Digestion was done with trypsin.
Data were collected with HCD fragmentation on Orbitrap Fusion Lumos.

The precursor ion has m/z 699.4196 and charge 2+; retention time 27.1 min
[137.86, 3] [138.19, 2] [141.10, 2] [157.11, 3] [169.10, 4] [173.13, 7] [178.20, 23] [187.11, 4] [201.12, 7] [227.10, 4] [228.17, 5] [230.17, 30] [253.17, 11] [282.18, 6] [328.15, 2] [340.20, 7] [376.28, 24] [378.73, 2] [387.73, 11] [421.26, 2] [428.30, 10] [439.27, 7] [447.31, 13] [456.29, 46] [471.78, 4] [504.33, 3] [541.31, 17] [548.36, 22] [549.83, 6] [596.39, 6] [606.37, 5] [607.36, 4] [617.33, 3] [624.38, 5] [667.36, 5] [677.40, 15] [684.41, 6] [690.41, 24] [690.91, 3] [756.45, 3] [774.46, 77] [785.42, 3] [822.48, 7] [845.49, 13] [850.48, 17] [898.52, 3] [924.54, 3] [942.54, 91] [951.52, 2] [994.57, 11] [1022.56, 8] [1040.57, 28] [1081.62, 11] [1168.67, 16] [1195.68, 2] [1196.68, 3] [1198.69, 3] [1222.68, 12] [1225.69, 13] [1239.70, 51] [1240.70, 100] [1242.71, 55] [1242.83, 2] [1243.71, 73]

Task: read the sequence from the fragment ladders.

Since the precursor at m/z 699.4196 has charge 2+, its neutral mass is 1396.825 Da.

y fragments, read from the C-terminus, starting with one water and one proton (19.018):
y1 376.28: +357.26 = K(+229.16)
y2 447.31: +71.03 = A
y3 548.36: +101.05 = T
y4 677.40: +129.04 = E
y5 774.46: +97.06 = P
y6 845.49: +71.03 = A
y7 942.54: +97.05 = P
MH+ minus the last y ion: 455.29 = a gap, not read here

The b series is read from the N-terminus and starts from a proton (1.007):
b2 187.11: +186.10 = tentatively S + V, order unknown
b4 456.29: +269.18 = tentatively L/I + R, order unknown
b6 624.38: +168.09 = tentatively A + P, order unknown
b8 850.48: +226.10 = tentatively E + P, order unknown
b9 951.52: +101.04 = T
b10 1022.56: +71.04 = A
Delta mass, final b ion to full peptide (MH+ minus water): 357.26 = K(+229.16)

Combined: [gap 186.10][gap 269.18]PAPETAK[TMT6plex]. These steps give only the mass of each gap.

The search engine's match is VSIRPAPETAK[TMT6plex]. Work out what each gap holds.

VS weighs 186.100, for the gap of 186.10.
IR weighs 269.185, for the gap of 269.18.
Peptide mass: 1396.824 Da (calculated).

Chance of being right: 0.99
Marked peaks: 169.10 (b2-H2O); 173.13 (internal SI-CO); 187.11 (b2); 201.12 (internal SI); 227.10 (internal PE); 230.17 (intact tag); 282.18 (b3-H2O); 328.15 (internal PET); 376.28 (y1); 378.73 (y5-H2O^2); 387.73 (y5^2); 428.30 (a4); 439.27 (b4-NH3); 447.31 (y2); 456.29 (b4); 471.78 (y7^2); 541.31 (y8-NH3^2); 548.36 (y3); 549.83 (y8^2); 596.39 (a6); 606.37 (y9^2); 607.36 (b6-NH3); 624.38 (b6); 677.40 (y4); 690.41 (p-H2O^2); 690.91 (p-NH3^2); 756.45 (y5-H2O); 774.46 (y5); 822.48 (a8); 845.49 (y6); 850.48 (b8); 924.54 (y7-H2O); 942.54 (y7); 951.52 (b9); 994.57 (a10); 1022.56 (b10); 1081.62 (y8-NH3)